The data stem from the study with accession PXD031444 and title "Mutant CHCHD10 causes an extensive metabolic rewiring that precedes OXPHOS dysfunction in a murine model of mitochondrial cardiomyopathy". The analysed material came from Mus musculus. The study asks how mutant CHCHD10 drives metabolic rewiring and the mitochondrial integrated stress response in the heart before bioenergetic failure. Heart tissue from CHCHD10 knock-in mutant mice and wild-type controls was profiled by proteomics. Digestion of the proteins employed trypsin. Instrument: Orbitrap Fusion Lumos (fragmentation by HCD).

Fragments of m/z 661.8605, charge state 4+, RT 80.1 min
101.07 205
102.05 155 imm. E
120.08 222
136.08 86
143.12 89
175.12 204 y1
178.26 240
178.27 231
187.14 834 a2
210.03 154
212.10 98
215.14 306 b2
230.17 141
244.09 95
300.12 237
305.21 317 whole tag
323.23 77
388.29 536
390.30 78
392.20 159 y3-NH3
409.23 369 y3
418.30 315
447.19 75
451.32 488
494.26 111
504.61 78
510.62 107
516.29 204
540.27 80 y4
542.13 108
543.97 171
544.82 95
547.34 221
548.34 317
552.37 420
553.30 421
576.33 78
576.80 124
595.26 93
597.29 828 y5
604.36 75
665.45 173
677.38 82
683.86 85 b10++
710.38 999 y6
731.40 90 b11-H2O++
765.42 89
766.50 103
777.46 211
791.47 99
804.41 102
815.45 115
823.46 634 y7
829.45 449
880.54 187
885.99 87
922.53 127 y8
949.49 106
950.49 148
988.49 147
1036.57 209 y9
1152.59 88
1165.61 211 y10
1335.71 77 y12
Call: TIIDK[+304.2071]SSEMGIENVILGMPHR - very strong, 99%
Modified residues: a TMTpro tag on K5 | Species: Mus musculus | Measured neutral mass: 2643.413 Da | Residues whose order the peaks leave open: T1-I2, I3-M9, P19-H20